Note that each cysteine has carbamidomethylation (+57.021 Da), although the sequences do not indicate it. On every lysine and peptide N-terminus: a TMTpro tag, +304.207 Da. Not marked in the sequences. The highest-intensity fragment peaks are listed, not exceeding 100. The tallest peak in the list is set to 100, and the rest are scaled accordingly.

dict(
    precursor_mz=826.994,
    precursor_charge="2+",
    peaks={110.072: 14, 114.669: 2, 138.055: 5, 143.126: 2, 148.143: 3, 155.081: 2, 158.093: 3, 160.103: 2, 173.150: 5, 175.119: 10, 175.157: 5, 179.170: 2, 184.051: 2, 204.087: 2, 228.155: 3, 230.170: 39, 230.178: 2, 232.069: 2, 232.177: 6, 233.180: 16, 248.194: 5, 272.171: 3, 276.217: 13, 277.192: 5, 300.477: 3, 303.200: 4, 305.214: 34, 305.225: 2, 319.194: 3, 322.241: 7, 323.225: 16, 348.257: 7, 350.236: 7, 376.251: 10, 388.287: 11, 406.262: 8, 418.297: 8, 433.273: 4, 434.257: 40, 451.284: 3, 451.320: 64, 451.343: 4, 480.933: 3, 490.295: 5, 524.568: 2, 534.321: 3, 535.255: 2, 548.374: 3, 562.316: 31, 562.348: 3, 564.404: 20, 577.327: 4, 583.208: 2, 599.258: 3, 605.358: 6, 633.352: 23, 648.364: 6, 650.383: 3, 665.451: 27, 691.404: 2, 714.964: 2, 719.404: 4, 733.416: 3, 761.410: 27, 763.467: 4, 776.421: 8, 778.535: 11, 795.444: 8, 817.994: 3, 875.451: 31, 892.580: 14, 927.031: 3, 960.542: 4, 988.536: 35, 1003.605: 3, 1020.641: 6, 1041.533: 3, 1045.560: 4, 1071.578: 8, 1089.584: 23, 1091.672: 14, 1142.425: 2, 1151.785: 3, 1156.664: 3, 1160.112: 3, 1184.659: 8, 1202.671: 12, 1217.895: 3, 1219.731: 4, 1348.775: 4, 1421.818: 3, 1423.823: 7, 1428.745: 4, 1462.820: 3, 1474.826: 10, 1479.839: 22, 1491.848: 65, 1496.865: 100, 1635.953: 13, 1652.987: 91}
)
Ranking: {"EQAQNLTLK": 0.99}
Modified residues: only the fixed ones | Elemental formula: C60[13C]14H127N15[15N]4O22 | Calculated mass: 1651.9754 Da | Neutral mass: 1651.973 Da | Residues whose order the peaks leave open: none
Ions assigned: tag ion (305.214) | a_1 (406.262) | b_1 (434.257) | y_1 (451.320) | a_2 (534.321) | b_2 (562.316) | y_2 (564.404) | a_3 (605.358) | b_3 (633.352) | y_3 (665.451) | a_4 (733.416) | b_4 (761.410) | y_4 (778.535) | p-H2O 2+ (817.994) | b_5 (875.451) | y_5 (892.580) | a_6 (960.542) | b_6 (988.536) | y_6-NH3 (1003.605) | y_6 (1020.641) | b_7-H2O (1071.578) | b_7 (1089.584) | y_7 (1091.672) | b_8-H2O (1184.659) | b_8 (1202.671) | y_8 (1219.731) | p (1652.987)

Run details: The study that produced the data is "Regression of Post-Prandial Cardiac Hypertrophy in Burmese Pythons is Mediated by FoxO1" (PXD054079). The sample was prepared from Python bivittatus. The digesting enzyme was trypsin. Acquisition was done on Q Exactive HF-X. Where isotope peaks gave a fragment's charge, it was converted to its singly charged m/z.